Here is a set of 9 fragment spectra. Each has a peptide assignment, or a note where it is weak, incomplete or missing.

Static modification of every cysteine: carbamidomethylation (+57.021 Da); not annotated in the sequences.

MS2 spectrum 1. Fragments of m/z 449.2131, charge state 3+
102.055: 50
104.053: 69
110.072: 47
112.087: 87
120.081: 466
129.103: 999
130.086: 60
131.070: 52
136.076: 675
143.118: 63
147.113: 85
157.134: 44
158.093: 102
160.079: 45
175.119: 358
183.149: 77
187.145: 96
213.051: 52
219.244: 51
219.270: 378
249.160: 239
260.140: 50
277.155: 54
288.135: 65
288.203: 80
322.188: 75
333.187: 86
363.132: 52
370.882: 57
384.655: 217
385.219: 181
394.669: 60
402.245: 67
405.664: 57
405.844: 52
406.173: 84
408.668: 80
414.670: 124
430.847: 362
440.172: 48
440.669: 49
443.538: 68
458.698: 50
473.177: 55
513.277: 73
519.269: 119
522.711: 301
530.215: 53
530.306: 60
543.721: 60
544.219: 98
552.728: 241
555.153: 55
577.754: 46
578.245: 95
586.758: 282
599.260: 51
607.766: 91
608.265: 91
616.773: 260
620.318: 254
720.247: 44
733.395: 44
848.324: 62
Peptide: IKFEMEQNLR + a calcium ion in place of two protons (+37.947 Da) (site open) 0.90
Fragment matches: imm. E = 102.055 | imm. M = 104.053 | imm. R-NH3 = 112.087 | imm. F = 120.081 | y1-NH3 = 158.093 | y1 = 175.119 | y2 = 288.203 | y3-NH3 = 385.219 | y3 = 402.245 | y6-H2O++ = 405.664 | b6++ = 408.668 | y6++ = 414.670 | parent-NH3+++ = 443.538 | y4-NH3 = 513.277 | y4 = 530.306 | y8-H2O++ = 543.721 | y8-NH3++ = 544.219 | y8++ = 552.728 | b9-NH3++ = 577.754 | y9-H2O++ = 607.766 | y9-NH3++ = 608.265 | y9++ = 616.773

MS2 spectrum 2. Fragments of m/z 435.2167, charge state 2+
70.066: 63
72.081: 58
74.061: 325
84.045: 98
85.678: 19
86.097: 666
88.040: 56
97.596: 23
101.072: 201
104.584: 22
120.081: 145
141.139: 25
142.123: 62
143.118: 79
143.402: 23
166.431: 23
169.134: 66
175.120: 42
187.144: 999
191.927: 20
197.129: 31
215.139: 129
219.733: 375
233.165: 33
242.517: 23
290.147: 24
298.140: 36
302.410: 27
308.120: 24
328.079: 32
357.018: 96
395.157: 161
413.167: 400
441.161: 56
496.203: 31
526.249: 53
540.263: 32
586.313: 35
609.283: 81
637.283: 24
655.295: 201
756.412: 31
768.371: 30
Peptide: TIEIEDK with a sodium ion in place of a proton (+21.982 Da) (unlocalised) 0.85
Fragment matches: a1 = 74.061 | imm. E-H2O = 84.045 | imm. L/I = 86.097 | a2 = 187.144 | b2-H2O = 197.129 | b2 = 215.139 | y3-H2O = 395.157 | y3 = 413.167 | y4 = 526.249 | b5 = 586.313 | y5-H2O = 637.283 | y5 = 655.295 | y6 = 768.371

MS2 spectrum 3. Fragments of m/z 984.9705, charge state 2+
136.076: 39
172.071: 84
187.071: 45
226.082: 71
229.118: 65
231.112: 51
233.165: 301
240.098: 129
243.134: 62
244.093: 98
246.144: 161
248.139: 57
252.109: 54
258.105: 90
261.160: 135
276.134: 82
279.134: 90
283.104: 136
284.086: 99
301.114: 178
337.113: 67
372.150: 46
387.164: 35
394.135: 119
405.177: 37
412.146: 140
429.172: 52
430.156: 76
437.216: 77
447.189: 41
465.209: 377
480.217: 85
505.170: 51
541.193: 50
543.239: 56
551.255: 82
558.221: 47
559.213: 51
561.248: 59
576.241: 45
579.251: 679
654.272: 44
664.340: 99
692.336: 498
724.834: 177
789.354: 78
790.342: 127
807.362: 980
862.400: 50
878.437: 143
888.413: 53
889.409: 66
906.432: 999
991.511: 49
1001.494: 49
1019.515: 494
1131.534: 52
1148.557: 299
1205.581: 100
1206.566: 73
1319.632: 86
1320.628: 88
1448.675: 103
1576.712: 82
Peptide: LM[Oxidation]EFIRNYTNKMNTR with a sodium ion in place of a proton (+21.982 Da) (unlocalised) 0.40
Fragment matches: imm. Y = 136.076 | b3-H2O = 394.135 | b3 = 412.146 | b4-H2O = 541.193 | b4 = 559.213 | b11++ = 724.834 | b7-CH4SO = 878.437 | b14-NH3++ = 889.409 | b11 = 1448.675

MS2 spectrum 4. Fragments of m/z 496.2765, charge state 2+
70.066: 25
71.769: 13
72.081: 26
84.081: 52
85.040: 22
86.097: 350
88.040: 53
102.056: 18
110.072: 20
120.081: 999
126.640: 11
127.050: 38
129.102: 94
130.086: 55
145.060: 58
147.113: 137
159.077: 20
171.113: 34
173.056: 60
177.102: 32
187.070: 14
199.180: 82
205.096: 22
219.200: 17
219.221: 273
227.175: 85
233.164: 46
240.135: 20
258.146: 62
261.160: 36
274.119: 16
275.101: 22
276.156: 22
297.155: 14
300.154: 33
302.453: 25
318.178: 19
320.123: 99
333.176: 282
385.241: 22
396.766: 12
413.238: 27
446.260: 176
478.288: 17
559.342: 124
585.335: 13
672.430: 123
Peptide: DGFLLIGEK 0.99
Molecular formula: C46H74N10O14
Fragment matches: imm. K-NH3 = 84.081 | imm. L/I = 86.097 | a1 = 88.040 | imm. E = 102.056 | imm. F = 120.081 | y1-H2O = 129.102 | y1-NH3 = 130.086 | a2 = 145.060 | y1 = 147.113 | int(GE-CO) = 159.077 | int(IG) = 171.113 | b2 = 173.056 | int(GF-CO) = 177.102 | int(GE) = 187.070 | int(LL-CO) = 199.180 | int(GF) = 205.096 | int(LL) = 227.175 | int(FL-CO) = 233.164 | y2-H2O = 258.146 | int(FL) = 261.160 | y2 = 276.156 | int(IGE) = 300.154 | int(GFL) = 318.178 | b3 = 320.123 | y3 = 333.176 | int(LIGE) = 413.238 | y4 = 446.260 | y5 = 559.342 | y6 = 672.430

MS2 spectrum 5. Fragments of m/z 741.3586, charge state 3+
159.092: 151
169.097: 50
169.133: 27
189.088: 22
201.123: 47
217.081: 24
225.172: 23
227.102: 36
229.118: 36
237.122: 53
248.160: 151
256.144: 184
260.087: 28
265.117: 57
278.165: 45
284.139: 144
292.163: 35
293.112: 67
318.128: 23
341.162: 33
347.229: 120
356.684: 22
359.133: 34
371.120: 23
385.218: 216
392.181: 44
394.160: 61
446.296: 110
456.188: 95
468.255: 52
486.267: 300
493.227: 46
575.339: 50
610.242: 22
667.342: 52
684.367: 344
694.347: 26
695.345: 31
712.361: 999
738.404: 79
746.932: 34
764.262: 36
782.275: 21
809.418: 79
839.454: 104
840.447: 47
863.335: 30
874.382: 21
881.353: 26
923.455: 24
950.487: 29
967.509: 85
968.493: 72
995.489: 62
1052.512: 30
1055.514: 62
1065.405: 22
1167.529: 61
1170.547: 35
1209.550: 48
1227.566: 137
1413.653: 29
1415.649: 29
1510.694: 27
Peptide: RLDTPEPWGDSETYEVVTK 0.99
Molecular formula: C98H148N24O35
Fragment matches: imm. W = 159.092 | int(DT-CO) = 189.088 | int(VT) = 201.123 | int(DT) = 217.081 | int(PE) = 227.102 | int(LD) = 229.118 | int(TY-CO) = 237.122 | y2 = 248.160 | int(PW-CO) = 256.144 | int(GDS) = 260.087 | int(TY) = 265.117 | int(PW) = 284.139 | b5++ = 292.163 | int(YE) = 293.112 | int(SET) = 318.128 | int(PWG) = 341.162 | y3 = 347.229 | b6++ = 356.684 | int(WGD) = 359.133 | b3 = 385.218 | int(YEV) = 392.181 | int(ETY) = 394.160 | y4 = 446.296 | int(PWGD) = 456.188 | b4-H2O = 468.255 | b4 = 486.267 | int(TYEV) = 493.227 | y5 = 575.339 | a6 = 684.367 | b6-H2O = 694.347 | b6-NH3 = 695.345 | b6 = 712.361 | y6 = 738.404 | b7 = 809.418 | y7 = 839.454 | y8-H2O = 950.487 | y8 = 968.493 | b8 = 995.489 | b9 = 1052.512 | y9 = 1055.514 | b10 = 1167.529 | y10 = 1170.547 | y11-H2O = 1209.550 | y11 = 1227.566 | y12 = 1413.653 | y13 = 1510.694

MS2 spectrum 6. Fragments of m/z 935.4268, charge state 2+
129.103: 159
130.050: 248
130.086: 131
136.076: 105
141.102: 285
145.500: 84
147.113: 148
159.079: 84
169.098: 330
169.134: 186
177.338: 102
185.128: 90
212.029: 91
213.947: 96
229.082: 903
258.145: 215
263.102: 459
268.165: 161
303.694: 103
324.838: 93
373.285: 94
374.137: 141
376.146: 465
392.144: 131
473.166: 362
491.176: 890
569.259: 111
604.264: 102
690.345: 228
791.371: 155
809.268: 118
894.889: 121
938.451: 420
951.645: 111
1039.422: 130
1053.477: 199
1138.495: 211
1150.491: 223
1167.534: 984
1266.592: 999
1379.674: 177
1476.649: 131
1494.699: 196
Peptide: [Formyl]-AEFDIVNDFTREEEK 0.85
Molecular formula: C81H120N20O31
Fragment matches: y1-H2O = 129.103 | y1-NH3 = 130.086 | y1 = 147.113 | b2 = 229.082 | y2-H2O = 258.145 | int(FD) = 263.102 | b3 = 376.146 | int(EFD) = 392.144 | b4-H2O = 473.166 | b4 = 491.176 | b5 = 604.264 | y5 = 690.345 | y7 = 938.451 | y8 = 1053.477 | y9-NH3 = 1150.491 | y9 = 1167.534 | y10 = 1266.592 | y11 = 1379.674 | y12 = 1494.699

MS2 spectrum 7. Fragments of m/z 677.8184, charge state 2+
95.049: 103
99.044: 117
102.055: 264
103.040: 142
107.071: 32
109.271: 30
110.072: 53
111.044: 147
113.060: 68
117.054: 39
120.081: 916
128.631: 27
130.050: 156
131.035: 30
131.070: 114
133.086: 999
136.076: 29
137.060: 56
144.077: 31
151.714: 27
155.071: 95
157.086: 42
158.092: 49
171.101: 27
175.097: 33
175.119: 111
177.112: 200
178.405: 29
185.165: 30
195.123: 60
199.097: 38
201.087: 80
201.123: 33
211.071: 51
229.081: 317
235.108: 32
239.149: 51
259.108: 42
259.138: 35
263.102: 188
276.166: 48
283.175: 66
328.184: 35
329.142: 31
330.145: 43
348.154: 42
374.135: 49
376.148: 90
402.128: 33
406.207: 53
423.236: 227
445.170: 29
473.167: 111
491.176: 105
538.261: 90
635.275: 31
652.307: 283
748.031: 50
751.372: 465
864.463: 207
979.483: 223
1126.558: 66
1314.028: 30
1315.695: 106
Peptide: [Formyl]-AEFDIVNDFTR 0.85
Molecular formula: C60H87N15O21
Fragment matches: imm. E = 102.055 | imm. F = 120.081 | y1-NH3 = 158.092 | y1 = 175.119 | a2 = 201.087 | b2-H2O = 211.071 | b2 = 229.081 | int(FD-CO) = 235.108 | y2-NH3 = 259.138 | int(FD) = 263.102 | y2 = 276.166 | int(DIV) = 328.184 | a3 = 348.154 | b3 = 376.148 | y3-NH3 = 406.207 | y3 = 423.236 | b4-H2O = 473.167 | b4 = 491.176 | y4 = 538.261 | y5-NH3 = 635.275 | y5 = 652.307 | y6 = 751.372 | y7 = 864.463 | y8 = 979.483 | y9 = 1126.558

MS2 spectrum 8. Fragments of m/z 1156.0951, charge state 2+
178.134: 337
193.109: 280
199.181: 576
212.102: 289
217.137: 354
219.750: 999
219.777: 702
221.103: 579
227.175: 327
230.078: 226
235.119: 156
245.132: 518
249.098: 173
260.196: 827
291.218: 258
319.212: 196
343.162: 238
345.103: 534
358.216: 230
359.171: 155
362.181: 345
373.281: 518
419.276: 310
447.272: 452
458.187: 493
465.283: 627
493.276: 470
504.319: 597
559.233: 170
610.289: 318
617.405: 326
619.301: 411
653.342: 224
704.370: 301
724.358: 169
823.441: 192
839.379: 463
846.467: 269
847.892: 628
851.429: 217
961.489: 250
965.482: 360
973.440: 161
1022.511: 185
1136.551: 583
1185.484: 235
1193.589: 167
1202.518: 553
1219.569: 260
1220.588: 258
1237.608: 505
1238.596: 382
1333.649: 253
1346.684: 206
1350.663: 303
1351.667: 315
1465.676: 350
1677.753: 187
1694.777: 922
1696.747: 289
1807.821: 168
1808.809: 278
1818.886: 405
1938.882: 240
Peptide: IIT[Formyl]HPNFNGNTLDNDIMLIK 0.85
Molecular formula: C102H163N27O32S
Fragment matches: a2 = 199.181 | int(PN) = 212.102 | int(IM-CO) = 217.137 | b2 = 227.175 | int(DN) = 230.078 | int(HP) = 235.119 | int(IM) = 245.132 | y2 = 260.196 | int(LDN) = 343.162 | int(DND) = 345.103 | int(IML) = 358.216 | int(PNF) = 359.171 | y3 = 373.281 | int(LDND) = 458.187 | a4 = 465.283 | b4 = 493.276 | y4 = 504.319 | b11-H2O++ = 610.289 | y5 = 617.405 | b11++ = 619.301 | b6 = 704.370 | b13-H2O++ = 724.358 | a7 = 823.441 | b15-NH3++ = 839.379 | y7 = 846.467 | b15++ = 847.892 | b7 = 851.429 | y8 = 961.489 | b8 = 965.482 | b9 = 1022.511 | b10 = 1136.551 | b11-H2O = 1219.569 | b11 = 1237.608 | b12-NH3 = 1333.649 | y12 = 1346.684 | b12 = 1350.663 | b12 iso1 = 1351.667 | b15-NH3 = 1677.753 | b15 = 1694.777 | y16 = 1818.886 | b17 = 1938.882

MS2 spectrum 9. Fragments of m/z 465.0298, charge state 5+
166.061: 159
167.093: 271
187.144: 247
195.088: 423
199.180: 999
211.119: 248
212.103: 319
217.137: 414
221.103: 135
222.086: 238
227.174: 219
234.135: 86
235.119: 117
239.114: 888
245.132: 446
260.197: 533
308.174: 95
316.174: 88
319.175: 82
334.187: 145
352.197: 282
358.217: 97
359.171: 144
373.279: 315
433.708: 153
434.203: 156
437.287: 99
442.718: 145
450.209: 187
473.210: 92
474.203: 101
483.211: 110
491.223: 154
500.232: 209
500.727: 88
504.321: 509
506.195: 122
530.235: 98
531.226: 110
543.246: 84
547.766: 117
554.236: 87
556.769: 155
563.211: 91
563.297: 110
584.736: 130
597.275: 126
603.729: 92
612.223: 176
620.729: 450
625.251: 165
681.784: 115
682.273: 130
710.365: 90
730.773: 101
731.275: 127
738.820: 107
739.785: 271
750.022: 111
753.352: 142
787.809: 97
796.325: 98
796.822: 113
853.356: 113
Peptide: IITHPNFNGNTLDNDIMLIK with a calcium ion in place of two protons (+37.947 Da); the site is not settled 0.40
Fragment matches: y3++ = 187.144 | a2 = 199.180 | b2 = 227.174 | y2 = 260.197 | int(ITH-H2O) = 334.187 | int(ITH) = 352.197 | int(IML) = 358.217 | int(PNF) = 359.171 | y3 = 373.279 | y7-H2O++ = 433.708 | y7-NH3++ = 434.203 | y7++ = 442.718 | int(THPN) = 450.209 | int(PNFN) = 473.210 | y8-H2O++ = 491.223 | y8++ = 500.232 | y4 = 504.321 | int(PNFNG) = 530.235 | y9-H2O++ = 547.766 | y9++ = 556.769 | b13-H2O++ = 710.365 | y6-NH3 = 753.352

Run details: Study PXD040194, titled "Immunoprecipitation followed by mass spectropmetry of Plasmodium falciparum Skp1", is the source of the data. The sample under study is from Plasmodium falciparum 3D7. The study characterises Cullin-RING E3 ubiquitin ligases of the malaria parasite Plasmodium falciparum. Digested with trypsin. MS/MS on Q Exactive HF, fragmentation by HCD.